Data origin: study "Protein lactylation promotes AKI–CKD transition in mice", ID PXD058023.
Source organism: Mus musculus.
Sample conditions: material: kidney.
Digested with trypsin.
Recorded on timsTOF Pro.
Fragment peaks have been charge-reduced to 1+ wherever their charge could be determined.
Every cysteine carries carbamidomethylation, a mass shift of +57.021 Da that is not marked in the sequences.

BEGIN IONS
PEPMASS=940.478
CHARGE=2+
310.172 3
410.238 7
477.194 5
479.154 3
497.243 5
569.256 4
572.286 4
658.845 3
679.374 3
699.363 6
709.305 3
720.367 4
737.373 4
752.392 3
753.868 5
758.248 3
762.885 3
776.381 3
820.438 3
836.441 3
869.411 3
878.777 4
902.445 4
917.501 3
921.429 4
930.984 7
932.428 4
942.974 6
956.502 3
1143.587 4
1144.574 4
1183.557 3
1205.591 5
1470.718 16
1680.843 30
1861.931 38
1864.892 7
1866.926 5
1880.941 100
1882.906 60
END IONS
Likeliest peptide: QAPLPTEPKFDM[Oxidation]LYK[hydroxyisobutyryl]
Confidence in the match: 0.15
Next best: QAPLPTEPK[hydroxyisobutyryl]FDM[Oxidation]LYK (confidence 0.10)
Too few site-determining ions to place the modification firmly.
Observed mass: 1878.941 Da
Fragment ions (first sequence):
y13 1680.843
y11 1470.718
b4 410.238
y8 1143.587
b7 737.373
b7-NH3 720.367
y8++ 572.286